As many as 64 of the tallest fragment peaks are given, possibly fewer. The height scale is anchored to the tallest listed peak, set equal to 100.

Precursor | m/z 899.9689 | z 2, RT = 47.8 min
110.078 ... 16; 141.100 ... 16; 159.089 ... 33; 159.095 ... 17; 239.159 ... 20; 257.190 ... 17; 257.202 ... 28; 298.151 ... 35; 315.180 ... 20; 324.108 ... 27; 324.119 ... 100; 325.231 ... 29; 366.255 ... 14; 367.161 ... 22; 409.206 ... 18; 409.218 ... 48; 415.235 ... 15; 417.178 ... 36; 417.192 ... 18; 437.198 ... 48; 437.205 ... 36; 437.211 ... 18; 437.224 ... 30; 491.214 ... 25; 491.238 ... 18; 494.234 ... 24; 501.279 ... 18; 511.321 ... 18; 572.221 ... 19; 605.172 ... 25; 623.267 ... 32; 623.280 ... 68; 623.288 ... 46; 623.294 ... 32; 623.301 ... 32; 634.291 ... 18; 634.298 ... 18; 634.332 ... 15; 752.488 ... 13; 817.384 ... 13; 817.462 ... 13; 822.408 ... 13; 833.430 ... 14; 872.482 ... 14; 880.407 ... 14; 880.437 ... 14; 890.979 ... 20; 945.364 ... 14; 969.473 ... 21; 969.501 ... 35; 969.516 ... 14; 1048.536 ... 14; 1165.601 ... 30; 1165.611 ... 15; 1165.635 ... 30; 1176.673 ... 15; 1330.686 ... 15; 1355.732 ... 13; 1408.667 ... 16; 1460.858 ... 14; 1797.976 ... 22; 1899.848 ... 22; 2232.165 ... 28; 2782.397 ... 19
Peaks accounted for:
634.332,y5
1048.536,y9
1176.673,y10
324.119,b3
437.205,b4
623.280,b5
969.473,b8
1165.601,b10
833.430,b14²⁺
880.437,b7-H2O
409.206,a4
890.979,precursor-H2O²⁺
415.235,FAPV internal
501.279,KVSW internal
511.321,PVKVS internal
159.089,Imm-W
Proposed sequence: (pyro)-QPDLWKFAPVKVSWD
Conf.: 99%
Explained intensity: 29%
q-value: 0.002
Observed mass: 1797.923 Da

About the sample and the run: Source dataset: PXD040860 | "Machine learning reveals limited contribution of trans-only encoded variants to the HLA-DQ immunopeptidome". Species sampled: Homo sapiens. Recorded for this sample: run type: fraction series; strain: IHW09043; material: HLA-homozygous B lymphoblastoid cells; medium: RPMI with 15% fetal bovine serum and sodium pyruvate; extract: HLA-DQ-bound peptides (SPVL3 antibody affinity eluate); fraction: RP-HPLC fraction 25. There was no protease digestion in this experiment. Run on TripleTOF 5600.